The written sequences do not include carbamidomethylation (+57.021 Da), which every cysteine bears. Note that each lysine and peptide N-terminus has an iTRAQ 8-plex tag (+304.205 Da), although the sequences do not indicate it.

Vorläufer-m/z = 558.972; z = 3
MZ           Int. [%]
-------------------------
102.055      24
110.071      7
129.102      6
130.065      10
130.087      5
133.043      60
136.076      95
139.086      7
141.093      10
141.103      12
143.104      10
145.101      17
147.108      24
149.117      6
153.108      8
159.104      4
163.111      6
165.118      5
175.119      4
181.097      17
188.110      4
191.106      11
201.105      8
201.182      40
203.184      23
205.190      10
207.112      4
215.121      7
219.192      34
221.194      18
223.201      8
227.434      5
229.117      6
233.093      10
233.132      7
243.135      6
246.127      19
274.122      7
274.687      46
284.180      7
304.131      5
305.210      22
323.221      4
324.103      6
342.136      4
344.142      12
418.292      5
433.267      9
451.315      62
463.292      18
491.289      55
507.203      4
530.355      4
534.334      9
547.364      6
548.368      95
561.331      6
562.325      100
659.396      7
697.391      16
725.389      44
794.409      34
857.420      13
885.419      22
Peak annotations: 451.315 y1 +K | 548.368 y2 +P | 274.687 y2(2+) | 491.289 b1 +W | 562.325 b2 +A | 725.389 b3 +Y | 885.419 b4 +C | 530.355 y2-18 | 659.396 y3-18 | 463.292 a1 | 534.334 a2 | 697.391 a3 | 857.420 a4 | 243.135 internal LE | 246.127 internal CL-28 | 274.122 internal CL | 102.055 imm(E) | 133.043 imm(C(cam)) | 136.076 imm(Y) | 305.210 intact tag
Ranking: {"WAYCLEPK": "high"}
PTMs: only the fixed ones
Bonds covered: 6 of 7
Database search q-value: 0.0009
Order taken from the database: L5-E6

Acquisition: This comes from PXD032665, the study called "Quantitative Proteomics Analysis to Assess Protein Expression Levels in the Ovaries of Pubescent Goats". Source species: Capra hircus. Conditions of this sample: strain: Anhui white goat; material: ovary; itraq mix: prepubertal and pubertal ovaries. Proteins were cut into peptides with trypsin. The instrument in this experiment was Q Exactive HF.